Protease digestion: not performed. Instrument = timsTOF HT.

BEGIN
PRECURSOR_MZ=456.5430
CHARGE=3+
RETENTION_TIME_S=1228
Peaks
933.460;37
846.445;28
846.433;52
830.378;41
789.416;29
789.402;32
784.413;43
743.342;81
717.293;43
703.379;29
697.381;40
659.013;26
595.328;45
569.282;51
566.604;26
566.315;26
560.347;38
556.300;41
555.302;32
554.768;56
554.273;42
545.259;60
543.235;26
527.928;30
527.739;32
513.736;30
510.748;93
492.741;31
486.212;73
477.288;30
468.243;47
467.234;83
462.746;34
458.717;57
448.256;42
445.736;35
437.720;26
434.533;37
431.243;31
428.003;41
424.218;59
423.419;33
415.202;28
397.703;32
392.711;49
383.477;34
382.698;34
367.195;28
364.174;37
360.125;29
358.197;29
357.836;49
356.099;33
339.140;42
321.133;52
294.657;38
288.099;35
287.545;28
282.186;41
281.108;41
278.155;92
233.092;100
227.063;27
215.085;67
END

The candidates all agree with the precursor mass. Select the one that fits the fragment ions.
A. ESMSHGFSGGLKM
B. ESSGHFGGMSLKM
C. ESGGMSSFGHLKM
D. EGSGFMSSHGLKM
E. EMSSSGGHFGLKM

Choice E, EMSSSGGHFGLKM.

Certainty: 99%
Assignments: 233.092 = a2 | 278.155 = y2 | 339.140 = internal-SGGH | 415.202 = y8-NH3++ | 448.256 = y4 | 458.717 = y9-NH3++ | 467.234 = y9++ | 510.748 = y10++ | 545.259 = y11-H2O++ | 554.273 = y11++ | 595.328 = y5 | 789.402 = y7 | 846.433 = y8 | 933.460 = y9